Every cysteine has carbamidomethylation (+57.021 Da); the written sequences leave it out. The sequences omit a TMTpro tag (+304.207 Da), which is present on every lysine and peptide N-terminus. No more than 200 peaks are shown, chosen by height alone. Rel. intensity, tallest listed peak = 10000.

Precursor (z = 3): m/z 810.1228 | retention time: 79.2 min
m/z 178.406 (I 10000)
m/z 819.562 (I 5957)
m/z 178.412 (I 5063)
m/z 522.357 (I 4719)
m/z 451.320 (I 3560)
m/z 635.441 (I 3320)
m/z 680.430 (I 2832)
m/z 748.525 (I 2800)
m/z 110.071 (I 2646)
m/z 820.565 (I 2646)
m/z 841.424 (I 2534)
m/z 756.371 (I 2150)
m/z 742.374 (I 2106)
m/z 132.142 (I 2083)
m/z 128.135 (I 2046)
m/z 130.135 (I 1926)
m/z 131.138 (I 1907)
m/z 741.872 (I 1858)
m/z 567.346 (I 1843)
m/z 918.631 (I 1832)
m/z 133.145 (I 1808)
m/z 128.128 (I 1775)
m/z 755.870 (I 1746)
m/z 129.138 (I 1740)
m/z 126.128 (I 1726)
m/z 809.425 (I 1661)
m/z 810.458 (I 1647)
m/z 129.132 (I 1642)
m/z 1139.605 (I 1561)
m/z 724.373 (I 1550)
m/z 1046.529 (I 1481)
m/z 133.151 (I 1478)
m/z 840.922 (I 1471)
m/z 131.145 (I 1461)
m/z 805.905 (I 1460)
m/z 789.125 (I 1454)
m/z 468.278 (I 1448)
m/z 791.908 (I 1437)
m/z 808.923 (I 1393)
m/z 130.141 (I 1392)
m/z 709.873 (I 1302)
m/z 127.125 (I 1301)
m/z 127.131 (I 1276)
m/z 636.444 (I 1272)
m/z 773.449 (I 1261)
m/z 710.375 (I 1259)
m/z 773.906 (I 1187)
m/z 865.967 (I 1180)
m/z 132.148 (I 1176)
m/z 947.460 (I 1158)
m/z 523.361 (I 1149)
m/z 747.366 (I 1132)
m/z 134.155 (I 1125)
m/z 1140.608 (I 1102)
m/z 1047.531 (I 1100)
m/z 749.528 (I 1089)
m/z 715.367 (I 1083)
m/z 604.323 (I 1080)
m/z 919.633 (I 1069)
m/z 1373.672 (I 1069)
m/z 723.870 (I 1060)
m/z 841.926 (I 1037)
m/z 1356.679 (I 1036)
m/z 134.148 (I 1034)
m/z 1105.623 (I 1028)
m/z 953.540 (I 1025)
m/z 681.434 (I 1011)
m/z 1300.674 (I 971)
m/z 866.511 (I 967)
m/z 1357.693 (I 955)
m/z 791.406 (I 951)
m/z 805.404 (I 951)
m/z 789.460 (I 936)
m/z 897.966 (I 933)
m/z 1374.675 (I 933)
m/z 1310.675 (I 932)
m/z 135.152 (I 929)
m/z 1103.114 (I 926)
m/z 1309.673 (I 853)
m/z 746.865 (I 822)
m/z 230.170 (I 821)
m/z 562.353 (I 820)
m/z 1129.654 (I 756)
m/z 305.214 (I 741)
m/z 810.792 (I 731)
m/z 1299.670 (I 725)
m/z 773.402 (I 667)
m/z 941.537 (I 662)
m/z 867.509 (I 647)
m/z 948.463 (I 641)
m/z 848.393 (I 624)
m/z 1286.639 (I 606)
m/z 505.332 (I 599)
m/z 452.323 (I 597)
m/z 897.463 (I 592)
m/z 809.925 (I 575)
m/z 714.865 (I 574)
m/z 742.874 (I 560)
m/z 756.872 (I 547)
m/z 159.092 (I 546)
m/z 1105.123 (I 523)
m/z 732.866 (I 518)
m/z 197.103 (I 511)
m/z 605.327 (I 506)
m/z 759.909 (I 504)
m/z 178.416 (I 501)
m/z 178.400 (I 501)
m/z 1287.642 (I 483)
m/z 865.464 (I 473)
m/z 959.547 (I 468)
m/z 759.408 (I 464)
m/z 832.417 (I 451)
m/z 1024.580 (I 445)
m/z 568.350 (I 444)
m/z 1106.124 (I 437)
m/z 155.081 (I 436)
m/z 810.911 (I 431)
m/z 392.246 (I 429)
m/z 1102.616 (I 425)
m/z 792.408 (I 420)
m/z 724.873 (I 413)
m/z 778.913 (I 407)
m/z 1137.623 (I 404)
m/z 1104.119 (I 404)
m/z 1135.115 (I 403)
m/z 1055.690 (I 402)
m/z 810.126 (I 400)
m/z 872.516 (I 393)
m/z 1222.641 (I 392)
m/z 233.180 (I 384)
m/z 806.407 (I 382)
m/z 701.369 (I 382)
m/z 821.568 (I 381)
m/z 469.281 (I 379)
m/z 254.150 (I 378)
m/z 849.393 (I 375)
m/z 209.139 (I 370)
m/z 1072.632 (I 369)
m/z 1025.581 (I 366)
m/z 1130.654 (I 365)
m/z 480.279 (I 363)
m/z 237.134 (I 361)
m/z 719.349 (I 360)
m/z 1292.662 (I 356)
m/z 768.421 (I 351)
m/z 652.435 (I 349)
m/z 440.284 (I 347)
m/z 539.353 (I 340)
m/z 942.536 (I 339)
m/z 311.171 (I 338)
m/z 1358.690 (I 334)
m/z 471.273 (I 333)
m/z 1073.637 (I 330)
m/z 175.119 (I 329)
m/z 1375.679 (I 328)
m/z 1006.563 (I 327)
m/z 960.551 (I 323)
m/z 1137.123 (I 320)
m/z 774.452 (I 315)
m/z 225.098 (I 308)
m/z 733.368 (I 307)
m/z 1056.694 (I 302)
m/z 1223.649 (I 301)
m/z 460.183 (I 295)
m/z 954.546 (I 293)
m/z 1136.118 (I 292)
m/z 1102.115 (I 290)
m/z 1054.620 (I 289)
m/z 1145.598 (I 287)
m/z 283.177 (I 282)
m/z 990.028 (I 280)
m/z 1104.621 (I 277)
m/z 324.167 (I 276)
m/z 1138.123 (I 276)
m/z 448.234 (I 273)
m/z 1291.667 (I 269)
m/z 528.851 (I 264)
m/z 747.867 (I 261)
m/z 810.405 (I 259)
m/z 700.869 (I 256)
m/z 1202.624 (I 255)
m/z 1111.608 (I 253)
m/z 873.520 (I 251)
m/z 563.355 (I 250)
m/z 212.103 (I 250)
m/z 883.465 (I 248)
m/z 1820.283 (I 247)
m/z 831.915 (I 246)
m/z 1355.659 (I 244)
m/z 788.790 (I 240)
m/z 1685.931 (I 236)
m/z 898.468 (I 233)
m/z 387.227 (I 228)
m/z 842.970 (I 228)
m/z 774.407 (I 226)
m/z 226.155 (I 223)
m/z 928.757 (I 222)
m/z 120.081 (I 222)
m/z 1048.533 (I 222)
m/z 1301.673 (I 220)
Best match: YVIWSADM(ox)SHVALLAK, probability 99%
PTMs: oxidation on M8; Molecular formula: C100[13C]14H180N22[15N]4O29S; Calculated monoisotopic mass: 2427.3481 Da; Share of listed intensity explained: 58%; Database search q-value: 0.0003; Organism: Homo sapiens; Measured neutral mass: 2427.347 Da
Fragment matches:
imm. H: 110.07
tag reporter: 126.13
tag reporter: 127.13
tag reporter: 127.13
tag reporter: 128.13
tag reporter: 128.14
tag reporter: 129.13
tag reporter: 129.14
tag reporter: 130.14
tag reporter: 130.14
tag reporter: 131.14
tag reporter: 131.15
tag reporter: 132.14
tag reporter: 132.15
tag reporter: 133.15
tag reporter: 133.15
tag reporter: 134.15
tag reporter: 134.16
tag reporter: 135.15
imm. W: 159.09
int(SH-CO): 197.10
int(HV-CO): 209.14
int(SH): 225.10
int(HV): 237.13
cleaved tag: 305.21
int(SHV): 324.17
a1: 440.28
y1: 451.32
y1 M+1: 452.32
int(WSAD): 460.18
b1: 468.28
b1 M+1: 469.28
y2-NH3: 505.33
y2: 522.36
y2 M+1: 523.36
a2: 539.35
b2: 567.35
b2 M+1: 568.35
y3: 635.44
y3 M+1: 636.44
a3: 652.44
b3: 680.43
b3 M+1: 681.43
b10-H2O 2+: 746.87
b10-H2O 2+ M+1: 747.37
b10-H2O 2+ M+2: 747.87
y4: 748.53
y4 M+1: 749.53
b10 2+: 755.87
b10 2+ M+1: 756.37
b10 2+ M+2: 756.87
precursor-CH4SO 3+: 788.79
b11 2+: 805.40
b11 2+ M+1: 805.91
b11 2+ M+2: 806.41
precursor 3+: 810.13
y5: 819.56
y5 M+1: 820.57
y5 M+2: 821.57
b12-H2O 2+: 831.92
b12-H2O 2+ M+1: 832.42
b12 2+: 840.92
b12 2+ M+1: 841.42
b12 2+ M+2: 841.93
y13-H2O 2+: 865.97
b4: 866.51
b4 M+1: 867.51
b13 2+: 897.46
b13 2+ M+1: 897.97
b13 2+ M+2: 898.47
y6: 918.63
y6 M+1: 919.63
b5: 953.54
b5 M+1: 954.55
b6-H2O: 1006.56
b6: 1024.58
b6 M+1: 1025.58
y7: 1055.69
y7 M+1: 1056.69
a7: 1111.61
b7: 1139.61
b7 M+1: 1140.61
b8-CH4SO: 1222.64
b8-CH4SO M+1: 1223.65
b8: 1286.64
b8 M+1: 1287.64
b9-CH4SO: 1309.67
b9-CH4SO M+1: 1310.68
b9-H2O: 1355.66
b9: 1373.67
b9 M+1: 1374.68
b9 M+2: 1375.68

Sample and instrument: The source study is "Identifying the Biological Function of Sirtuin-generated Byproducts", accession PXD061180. The sample analysed here came from Homo sapiens. Sample conditions: strain: HCT116; material: cell lysate; extract: soluble fraction after 48-58 °C heat gradient; multiplexed treatments: water control, O-acetyl-ADP-ribose, ADP-ribose, nicotinamide, NAD, AMP (1 mM each). The peptides come from proteins digested with trypsin. The measurements used Orbitrap Fusion Lumos as the mass spectrometer and HCD for fragmentation.